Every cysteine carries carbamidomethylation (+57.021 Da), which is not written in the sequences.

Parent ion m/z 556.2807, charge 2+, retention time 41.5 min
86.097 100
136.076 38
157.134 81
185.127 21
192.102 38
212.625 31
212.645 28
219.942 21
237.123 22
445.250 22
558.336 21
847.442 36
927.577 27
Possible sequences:
#1 YTSMALAQAR [0.90]
PTMs: none | Elemental formula: C47H78N14O15S | Theoretical neutral mass: 1110.5492 Da | Cleavages seen: 3 of 9 | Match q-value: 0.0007 | Neutral mass: 1110.547 Da
Fragment annotation: 86.097: Imm-L/I, 136.076: Imm-Y, 157.134: internal AL-CO, 185.127: internal AL, 237.123: a(2)+, 445.250: y(4)+, 558.336: y(5)+, 847.442: y(8)+

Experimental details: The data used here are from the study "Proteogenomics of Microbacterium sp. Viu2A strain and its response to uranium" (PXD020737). Species sampled: Microbacterium sp. Sample details: strain: Viu2A. The proteins were cleaved with trypsin. The mass spectrometer used for acquisition was Q Exactive HF.